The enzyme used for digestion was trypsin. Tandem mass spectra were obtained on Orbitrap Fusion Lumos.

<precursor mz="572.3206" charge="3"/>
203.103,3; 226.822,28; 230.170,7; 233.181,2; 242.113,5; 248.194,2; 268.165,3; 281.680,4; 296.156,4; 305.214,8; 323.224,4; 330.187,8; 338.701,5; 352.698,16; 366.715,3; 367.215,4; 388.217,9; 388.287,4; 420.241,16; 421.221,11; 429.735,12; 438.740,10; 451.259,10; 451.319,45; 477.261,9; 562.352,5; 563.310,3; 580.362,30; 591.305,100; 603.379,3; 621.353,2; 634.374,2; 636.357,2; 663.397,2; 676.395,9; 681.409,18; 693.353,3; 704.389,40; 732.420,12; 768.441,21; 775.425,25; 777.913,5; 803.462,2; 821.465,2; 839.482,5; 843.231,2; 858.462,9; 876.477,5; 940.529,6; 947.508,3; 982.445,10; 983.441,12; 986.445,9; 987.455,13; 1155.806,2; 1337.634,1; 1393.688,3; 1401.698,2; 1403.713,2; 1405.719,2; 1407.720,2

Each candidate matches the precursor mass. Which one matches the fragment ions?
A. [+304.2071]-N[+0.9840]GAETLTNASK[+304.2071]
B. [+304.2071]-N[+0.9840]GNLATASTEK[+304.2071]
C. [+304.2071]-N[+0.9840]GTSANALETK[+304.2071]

Candidate B, [+304.2071]-N[+0.9840]GNLATASTEK[+304.2071].

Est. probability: 0.99
Identified fragments: y1 = 451.319, y2 = 580.362, y3 = 681.409, y4 = 768.441, y5 = 839.482, y6 = 940.529, b1 = 420.241, b2 = 477.261, b3 = 591.305, b4 = 704.389, b5 = 775.425, b6 = 876.477, b7 = 947.508, y2-18 = 562.352, y2-18^2+ = 281.680, y3-18 = 663.397, y5-18 = 821.465, b6-18 = 858.462, a3 = 563.310, a4 = 676.395, whole tag = 305.214